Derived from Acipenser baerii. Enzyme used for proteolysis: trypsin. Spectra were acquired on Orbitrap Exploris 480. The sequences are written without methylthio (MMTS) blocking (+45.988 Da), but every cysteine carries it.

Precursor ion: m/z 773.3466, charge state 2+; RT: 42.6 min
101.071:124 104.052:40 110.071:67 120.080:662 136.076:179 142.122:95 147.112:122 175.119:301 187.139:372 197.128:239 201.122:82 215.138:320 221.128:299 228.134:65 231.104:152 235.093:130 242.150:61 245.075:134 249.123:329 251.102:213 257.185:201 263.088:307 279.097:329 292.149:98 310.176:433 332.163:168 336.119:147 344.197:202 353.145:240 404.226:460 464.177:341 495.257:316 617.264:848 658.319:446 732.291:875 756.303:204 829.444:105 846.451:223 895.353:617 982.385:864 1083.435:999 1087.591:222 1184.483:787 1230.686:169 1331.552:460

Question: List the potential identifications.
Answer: ITFTTSYN[+0.9840]GCHVR
Chance of being right: 0.99
Not ruled out: none found

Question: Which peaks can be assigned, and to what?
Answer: y_1 at 175.119, y_5 at 617.264, y_6 at 732.291, y_7 at 895.353, y_8 at 982.385, y_9 at 1083.435, y_10 at 1184.483, y_11 at 1331.552, b_2 at 215.138, b_2-H2O at 197.128, b_3-H2O at 344.197, internal TF-CO at 221.128, internal TF at 249.123, internal SY at 251.102, internal YN[+0.9840] at 279.097, internal YN[+0.9840]G at 336.119, imm. H at 110.071, imm. F at 120.080, imm. Y at 136.076

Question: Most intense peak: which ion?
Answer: What appears at m/z 1083.435 is y_9, namely the last 9 residues (TSYNGCHVR), charge 1+.